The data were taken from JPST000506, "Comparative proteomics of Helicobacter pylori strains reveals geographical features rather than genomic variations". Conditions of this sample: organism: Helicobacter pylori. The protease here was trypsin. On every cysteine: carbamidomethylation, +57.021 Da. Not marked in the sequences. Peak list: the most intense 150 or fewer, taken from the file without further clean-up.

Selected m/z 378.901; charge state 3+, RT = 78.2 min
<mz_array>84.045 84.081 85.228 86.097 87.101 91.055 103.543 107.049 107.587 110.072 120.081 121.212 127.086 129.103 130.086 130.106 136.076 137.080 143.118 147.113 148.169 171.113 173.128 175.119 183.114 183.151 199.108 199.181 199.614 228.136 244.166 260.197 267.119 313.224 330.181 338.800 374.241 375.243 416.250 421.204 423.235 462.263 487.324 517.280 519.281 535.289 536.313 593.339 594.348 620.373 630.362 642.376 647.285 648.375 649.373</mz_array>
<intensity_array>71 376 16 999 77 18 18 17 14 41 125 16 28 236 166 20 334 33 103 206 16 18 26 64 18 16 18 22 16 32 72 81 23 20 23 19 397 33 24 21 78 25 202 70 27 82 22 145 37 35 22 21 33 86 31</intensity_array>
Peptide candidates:
1) KVYGSLIGGIK	very high
Bond coverage: 5 of 10
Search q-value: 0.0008
Stretches of unproven order: K1-S5
Assignments: 147.113 y1 | 260.197 y2 | 374.241 y4 | 487.324 y5 | 244.166 y5²⁺ | 535.289 b5 | 648.375 b6 | 129.103 y1-H2O | 130.086 y1-NH3 | 517.280 b5-H2O | 630.362 b6-H2O | 143.118 internal-IG-CO | 171.113 internal-IG | 228.136 internal-IGG | 84.081 K-NH3 immonium | 86.097 L/I immonium | 136.076 Y immonium | 87.101 L/I immonium+i | 130.106 y1-H2O+i | 137.080 Y immonium+i | 375.243 y4+i | 649.373 b6+i